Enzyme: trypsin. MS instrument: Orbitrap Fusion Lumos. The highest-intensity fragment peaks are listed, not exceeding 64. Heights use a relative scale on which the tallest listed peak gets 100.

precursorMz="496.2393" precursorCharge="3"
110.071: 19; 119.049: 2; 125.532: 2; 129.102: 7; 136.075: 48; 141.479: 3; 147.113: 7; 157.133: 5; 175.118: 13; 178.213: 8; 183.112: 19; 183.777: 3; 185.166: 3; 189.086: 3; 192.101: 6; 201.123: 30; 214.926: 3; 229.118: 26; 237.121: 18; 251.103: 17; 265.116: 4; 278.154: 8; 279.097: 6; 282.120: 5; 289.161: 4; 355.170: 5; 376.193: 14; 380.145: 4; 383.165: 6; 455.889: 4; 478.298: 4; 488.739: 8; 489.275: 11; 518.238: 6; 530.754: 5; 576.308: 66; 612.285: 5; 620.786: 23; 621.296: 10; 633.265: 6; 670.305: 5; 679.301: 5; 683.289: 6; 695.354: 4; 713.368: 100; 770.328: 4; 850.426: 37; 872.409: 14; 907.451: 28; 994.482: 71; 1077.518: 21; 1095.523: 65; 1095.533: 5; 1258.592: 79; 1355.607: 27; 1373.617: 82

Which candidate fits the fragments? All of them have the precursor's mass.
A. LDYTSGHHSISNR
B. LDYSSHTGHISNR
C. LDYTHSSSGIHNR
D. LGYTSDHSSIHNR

It is A, LDYTSGHHSISNR. The counts of b and y ions that match are 13 for A, 8 for B, 7 for C and 5 for D.

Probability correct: 99%
Labelled peaks:
- 713.368: y6
- 1373.617: y12
- 1258.592: y11
- 994.482: y9
- 576.308: y5
- 136.075: Y immonium
- 850.426: y7
- 201.123: a2
- 907.451: y8
- 1355.607: y12-H2O
- 229.118: b2
- 620.786: y11-H2O(2+)
- 1077.518: y10-H2O
- 110.071: H immonium
- 237.121: YT-CO internal
- 251.103: DY-CO internal
- 376.193: y3
- 175.118: y1
- 489.275: y4
- 488.739: y9-H2O(2+)
- 279.097: DY internal
- 383.165: TSGH internal
- 282.120: SGH internal
- 1095.533: y10
- 380.145: DYT internal
- 695.354: y6-H2O
- 265.116: YT internal
- 289.161: y2
- 189.086: TS internal